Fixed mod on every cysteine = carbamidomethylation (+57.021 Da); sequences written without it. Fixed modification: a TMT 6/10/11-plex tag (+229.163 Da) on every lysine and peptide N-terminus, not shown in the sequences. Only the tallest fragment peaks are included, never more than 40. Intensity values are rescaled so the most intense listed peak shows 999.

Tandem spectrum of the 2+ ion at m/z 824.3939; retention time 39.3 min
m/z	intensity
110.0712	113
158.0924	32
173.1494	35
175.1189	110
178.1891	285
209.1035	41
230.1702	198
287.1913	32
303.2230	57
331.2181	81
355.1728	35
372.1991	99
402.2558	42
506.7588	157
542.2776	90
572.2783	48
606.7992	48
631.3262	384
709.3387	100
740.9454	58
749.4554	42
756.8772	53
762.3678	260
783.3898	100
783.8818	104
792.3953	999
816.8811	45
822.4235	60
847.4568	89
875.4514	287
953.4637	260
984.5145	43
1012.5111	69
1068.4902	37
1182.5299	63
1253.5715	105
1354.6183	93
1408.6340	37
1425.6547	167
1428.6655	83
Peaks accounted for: 175.1189 [y1 +R], 331.2181 [b1 +T], 402.2558 [b2 +A], 631.3262 [b4 +ND], 762.3678 [b5 +M], 875.4514 [b6 +I], 1012.5111 [b7 +H], 506.7588 [b7^2], 542.2776 [b8^2 +A], 606.7992 [b9^2 +E], 158.0924 [y1-NH3], 372.1991 [y3-CH4SO], 572.2783 [y5-CH4SO], 709.3387 [y6-CH4SO], 822.4235 [y7-CH4SO], 953.4637 [y8-CH4SO], 1068.4902 [y9-CH4SO], 1182.5299 [y10-CH4SO], 1253.5715 [y11-CH4SO], 303.2230 [a1], 847.4568 [a6], 984.5145 [a7], 792.3953 [prec-CH4SO^2], 110.0712 [imm(H)], 230.1702 [whole tag]
Peptide candidates:
* TANDMIHAENM(ox)R 99%
Chemical formula: C63[13C]4H111N20[15N]O23S2
Calculated mass: 1646.7708 Da
Mass error: +1.5 ppm
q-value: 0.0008
Source protein: Moesin (MSN, P26038)
Residues: 539-550
Organism: Homo sapiens
Observed mass: 1646.773 Da
Residues the ladder does not order: N3-D4, N10-M11

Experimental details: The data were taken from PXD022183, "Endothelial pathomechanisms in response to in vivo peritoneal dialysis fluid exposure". This sample is of Homo sapiens origin. Cleaved with trypsin. Instrument used: Q Exactive. Fragmentation used: HCD.